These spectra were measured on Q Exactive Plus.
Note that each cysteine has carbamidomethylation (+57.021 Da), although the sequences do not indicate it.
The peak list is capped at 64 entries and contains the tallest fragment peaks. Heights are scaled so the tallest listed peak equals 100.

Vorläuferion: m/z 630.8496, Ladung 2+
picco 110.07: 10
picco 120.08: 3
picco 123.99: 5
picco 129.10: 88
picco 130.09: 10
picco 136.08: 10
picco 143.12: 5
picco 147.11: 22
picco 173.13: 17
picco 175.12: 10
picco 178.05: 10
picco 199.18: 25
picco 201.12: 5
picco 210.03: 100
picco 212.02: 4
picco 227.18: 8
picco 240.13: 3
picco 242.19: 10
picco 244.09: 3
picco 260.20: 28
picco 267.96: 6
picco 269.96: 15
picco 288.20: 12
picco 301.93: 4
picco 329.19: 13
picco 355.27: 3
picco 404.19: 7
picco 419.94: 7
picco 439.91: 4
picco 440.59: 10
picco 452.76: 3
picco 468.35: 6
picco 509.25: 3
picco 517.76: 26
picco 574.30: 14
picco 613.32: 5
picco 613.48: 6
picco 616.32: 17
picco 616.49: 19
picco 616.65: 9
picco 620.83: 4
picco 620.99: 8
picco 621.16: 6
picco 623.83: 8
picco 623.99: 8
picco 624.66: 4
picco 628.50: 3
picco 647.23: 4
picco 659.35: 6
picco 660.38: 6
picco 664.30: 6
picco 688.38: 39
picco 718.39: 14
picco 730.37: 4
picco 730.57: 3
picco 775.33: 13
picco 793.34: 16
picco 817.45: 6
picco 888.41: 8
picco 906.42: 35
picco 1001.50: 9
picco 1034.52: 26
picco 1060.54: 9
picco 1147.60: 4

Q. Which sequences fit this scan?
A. ILKLECEDIK
Chance of being right: 0.99

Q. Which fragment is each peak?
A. y1-H2O (129.10); y1-NH3 (130.09); y1 (147.11); a2 (199.18); b2 (227.18); y2-H2O (242.19); y2 (260.20); b3 (355.27); b4 (468.35); y8-NH3++ (509.25); y8++ (517.76); y9++ (574.30); y5 (664.30); y6-H2O (775.33); y6 (793.34); y7-H2O (888.41); y7 (906.42); b8 (1001.50); y8 (1034.52); y9 (1147.60)

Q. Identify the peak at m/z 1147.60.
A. The signal at m/z 1147.60 is annotated y9: the last 9 residues (LKLECEDIK), charge 1+.